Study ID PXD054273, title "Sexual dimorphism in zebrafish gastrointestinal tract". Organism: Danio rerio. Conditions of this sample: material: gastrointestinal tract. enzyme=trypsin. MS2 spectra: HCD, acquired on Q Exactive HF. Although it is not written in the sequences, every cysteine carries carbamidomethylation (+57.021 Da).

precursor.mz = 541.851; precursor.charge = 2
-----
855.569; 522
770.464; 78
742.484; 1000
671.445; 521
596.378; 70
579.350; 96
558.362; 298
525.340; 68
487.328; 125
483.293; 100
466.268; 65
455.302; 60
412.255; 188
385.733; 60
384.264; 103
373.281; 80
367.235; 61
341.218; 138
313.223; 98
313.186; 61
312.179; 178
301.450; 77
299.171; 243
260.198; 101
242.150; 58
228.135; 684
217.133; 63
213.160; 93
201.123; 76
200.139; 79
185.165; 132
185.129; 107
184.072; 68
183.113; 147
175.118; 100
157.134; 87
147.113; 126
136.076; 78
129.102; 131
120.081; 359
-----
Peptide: AGVLALANLLK - 0.99
PTMs: none; Monoisotopic mass: 1081.6859 Da; Bond coverage: 8 of 10; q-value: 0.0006; Source protein: RNA transcription, translation and transport factor protein (rtraf, Q7ZUH1); Stretches of unproven order: A1-V3
Labelled peaks:
147.113	y1+ +K
260.198	y2+ +L
373.281	y3+ +L
487.328	y4+ +N
558.362	y5+ +A
671.445	y6+ +L
742.484	y7+ +A
855.569	y8+ +L
228.135	b3+ +AGV
341.218	b4+ +L
412.255	b5+ +A
525.340	b6+ +L
596.378	b7+ +A
129.102	y1-H2O+
200.139	a3+
313.223	a4+
384.264	a5+
157.134	int. LA-CO
185.129	int. LA
185.165	int. VL-CO
213.160	int. VL
299.171	int. LAN